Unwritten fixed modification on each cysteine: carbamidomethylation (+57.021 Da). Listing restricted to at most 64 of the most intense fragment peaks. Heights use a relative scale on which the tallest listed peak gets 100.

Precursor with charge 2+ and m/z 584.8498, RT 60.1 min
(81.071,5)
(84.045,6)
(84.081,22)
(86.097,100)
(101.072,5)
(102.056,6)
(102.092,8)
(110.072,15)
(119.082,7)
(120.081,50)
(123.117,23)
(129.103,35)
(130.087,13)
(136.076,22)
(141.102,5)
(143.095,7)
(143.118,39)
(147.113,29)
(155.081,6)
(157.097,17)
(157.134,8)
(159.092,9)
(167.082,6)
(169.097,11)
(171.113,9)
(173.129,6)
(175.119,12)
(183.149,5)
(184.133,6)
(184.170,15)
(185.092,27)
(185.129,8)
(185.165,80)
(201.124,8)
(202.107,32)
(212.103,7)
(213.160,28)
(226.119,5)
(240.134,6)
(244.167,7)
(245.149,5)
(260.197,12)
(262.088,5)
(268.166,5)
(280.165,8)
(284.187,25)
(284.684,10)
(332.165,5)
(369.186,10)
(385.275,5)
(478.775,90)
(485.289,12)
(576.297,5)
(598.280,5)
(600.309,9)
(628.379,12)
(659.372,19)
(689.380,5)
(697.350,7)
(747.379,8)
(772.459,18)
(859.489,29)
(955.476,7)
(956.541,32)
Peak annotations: 147.113 = y1 +K | 260.197 = y2 +L | 659.372 = y6 | 772.459 = y7 +L | 859.489 = y8 +S | 956.541 = y9 +P | 478.775 = y9 2+ | 213.160 = b2 +VL | 129.103 = y1-H2O | 130.087 = y1-NH3 | 185.165 = a2 | 143.118 = int. LG-CO | 157.097 = int. PS-CO | 167.082 = int. PS-H2O | 171.113 = int. LG | 173.129 = int. SL-CO | 185.092 = int. PS | 201.124 = int. SL | 598.280 = int. PSLGNE | 84.045 = imm E-H2O | 84.081 = imm K-NH3 | 86.097 = imm L/I | 102.056 = imm E
Ranking:
  VLPSLGNEVLK	99%
PTMs: none
Chemical formula: C53H93N13O16
Theoretical neutral mass: 1167.6863 Da
Error: -1.1 ppm
Share of listed intensity explained: 60%
Bond coverage: 6 of 10
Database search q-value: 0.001
Organism: Ectocarpus siliculosus

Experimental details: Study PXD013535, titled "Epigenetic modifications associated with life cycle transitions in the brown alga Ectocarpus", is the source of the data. The sample analysed here came from Ectocarpus siliculosus. Recorded for this sample: strain: Ec32; material: histones from isolated nuclei; extract: acid-extracted histones, SDS-PAGE gel band, protease digest. Cleaved with trypsin. Acquisition details: instrument Q Exactive HF-X, fragmentation HCD.